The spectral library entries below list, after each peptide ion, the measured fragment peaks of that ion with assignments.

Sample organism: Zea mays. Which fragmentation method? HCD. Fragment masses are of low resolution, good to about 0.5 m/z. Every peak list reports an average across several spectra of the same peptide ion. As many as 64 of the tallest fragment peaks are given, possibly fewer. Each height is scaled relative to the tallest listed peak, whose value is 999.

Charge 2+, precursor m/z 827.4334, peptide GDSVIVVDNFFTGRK
1. 129.20,56 (y1-H2O)
2. 159.13,68
3. 173.11,70 (b2)
4. 185.22,107
5. 187.16,65
6. 213.25,115
7. 242.10,214 (b3-H2O)
8. 260.16,289 (b3)
9. 272.26,57
10. 282.21,84
11. 286.19,66 (y2-NH3)
12. 295.16,67
13. 296.20,84
14. 300.29,91
15. 313.23,321
16. 314.22,72
17. 331.25,124 (a4)
18. 341.22,554 (b4-H2O)
19. 342.20,80
20. 359.21,355 (b4)
21. 360.25,123
22. 381.35,57
23. 385.25,63
24. 399.31,58
25. 409.32,56
26. 426.35,74 (y7-H2O++)
27. 427.33,71
28. 440.32,74
29. 444.40,142 (a5 or y4-NH3)
30. 454.34,129 (b5-H2O)
31. 456.28,66
32. 458.29,83
33. 461.38,117 (y4)
34. 472.34,184 (b5)
35. 542.51,81 (y9++)
36. 553.43,67 (b6-H2O)
37. 571.39,118 (b6)
38. 591.94,166 (y10++)
39. 608.46,140 (y5)
40. 648.64,166 (y11++)
41. 741.59,167 (y13++)
42. 755.56,102 (y6)
43. 771.51,113
44. 852.60,75 (y7-NH3)
45. 856.51,98
46. 869.56,542 (y7)
47. 870.53,172 (y7 isotope)
48. 955.58,130
49. 967.61,86 (y8-NH3)
50. 984.59,619 (y8)
51. 985.57,270 (y8 isotope)
52. 1054.64,134
53. 1055.62,55
54. 1066.61,112 (y9-NH3)
55. 1083.62,999 (y9)
56. 1084.58,402 (y9 isotope)
57. 1085.60,104
58. 1165.67,87 (y10-NH3 or a11)
59. 1167.68,64
60. 1182.69,996 (y10)
61. 1183.65,512 (y10 isotope)
62. 1198.72,65
63. 1295.81,466 (y11)
64. 1296.80,287 (y11 isotope)
Match confidence: very high